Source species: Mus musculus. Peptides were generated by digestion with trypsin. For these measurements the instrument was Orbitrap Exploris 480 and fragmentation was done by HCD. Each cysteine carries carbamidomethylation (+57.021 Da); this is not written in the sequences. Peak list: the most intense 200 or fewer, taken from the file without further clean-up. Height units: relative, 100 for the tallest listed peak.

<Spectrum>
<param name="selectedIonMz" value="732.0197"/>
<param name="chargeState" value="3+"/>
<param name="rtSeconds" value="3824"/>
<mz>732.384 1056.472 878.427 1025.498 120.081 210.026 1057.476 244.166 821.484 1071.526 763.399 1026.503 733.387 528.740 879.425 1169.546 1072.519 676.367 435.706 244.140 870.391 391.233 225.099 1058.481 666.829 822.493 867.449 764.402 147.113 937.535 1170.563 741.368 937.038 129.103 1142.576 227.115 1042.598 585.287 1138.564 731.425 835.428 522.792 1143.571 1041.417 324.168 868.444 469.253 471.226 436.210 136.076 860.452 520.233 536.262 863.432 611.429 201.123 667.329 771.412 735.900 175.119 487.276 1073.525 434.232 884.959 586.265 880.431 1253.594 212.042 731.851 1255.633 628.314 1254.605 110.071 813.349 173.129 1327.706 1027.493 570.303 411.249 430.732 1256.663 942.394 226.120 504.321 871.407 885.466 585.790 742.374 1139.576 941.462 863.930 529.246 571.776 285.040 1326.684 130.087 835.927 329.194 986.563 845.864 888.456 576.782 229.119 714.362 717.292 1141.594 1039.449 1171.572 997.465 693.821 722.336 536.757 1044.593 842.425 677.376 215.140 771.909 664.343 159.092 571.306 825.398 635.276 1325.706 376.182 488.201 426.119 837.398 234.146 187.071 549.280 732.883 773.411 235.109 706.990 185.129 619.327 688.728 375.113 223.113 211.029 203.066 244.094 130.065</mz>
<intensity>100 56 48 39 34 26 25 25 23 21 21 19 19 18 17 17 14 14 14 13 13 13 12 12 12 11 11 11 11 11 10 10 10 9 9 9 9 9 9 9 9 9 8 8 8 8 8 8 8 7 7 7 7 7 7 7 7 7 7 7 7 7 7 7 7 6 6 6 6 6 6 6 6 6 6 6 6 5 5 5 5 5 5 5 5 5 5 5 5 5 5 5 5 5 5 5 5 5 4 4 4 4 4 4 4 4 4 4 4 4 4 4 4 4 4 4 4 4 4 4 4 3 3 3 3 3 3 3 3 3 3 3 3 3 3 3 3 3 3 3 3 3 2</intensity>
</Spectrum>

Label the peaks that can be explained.
* 147.113 = y1
* 244.166 = y2
* 391.233 = y3
* 504.321 = y4
* 676.367 = y6
* 763.399 = y7
* 878.427 = y8
* 1025.498 = y9
* 1138.564 = y10
* 1253.594 = y11
* 244.140 = b2
* 469.253 = b4
* 570.303 = b5
* 741.368 = b7
* 870.391 = b8
* 435.706 = b8(2+)
* 941.462 = b9
* 471.226 = b9(2+)
* 1056.472 = b10
* 528.740 = b10(2+)
* 1169.546 = b11
* 585.287 = b11(2+)
* 845.864 = b16(2+)
* 129.103 = y1-H2O
* 130.087 = y1-NH3
* 227.115 = b2-NH3
* 324.168 = b3-NH3
* 226.120 = b4-H2O(2+)
* 1039.449 = b10-NH3
* 520.233 = b10-NH3(2+)
* 187.071 = int AD
* 201.123 = int DL-CO
* 203.066 = int DS
* 229.119 = int DL
* 244.094 = int NE
* 375.113 = int DSGD
* 120.081 = immonium F
* 436.210 = b8(2+)+i
* 529.246 = b10(2+)+i
* 571.306 = b5+i
* 585.790 = b11(2+)+i
* 677.376 = y6+i
* 742.374 = b7+i
* 764.402 = y7+i
* 879.425 = y8+i
* 880.431 = y8+2i
* 1026.503 = y9+i
* 1057.476 = b10+i
* 1058.481 = b10+2i
* 1139.576 = y10+i
* 1254.605 = y11+i

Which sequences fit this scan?
  SRPQTGNEADLFDSGDIFPK, probability 0.99

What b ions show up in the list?
b2, b4, b5, b7, b8, b9, b10, b11 and b16.

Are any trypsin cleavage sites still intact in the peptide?
None present.

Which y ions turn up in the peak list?
y1, y2, y3, y4, y6, y7, y8, y9, y10 and y11.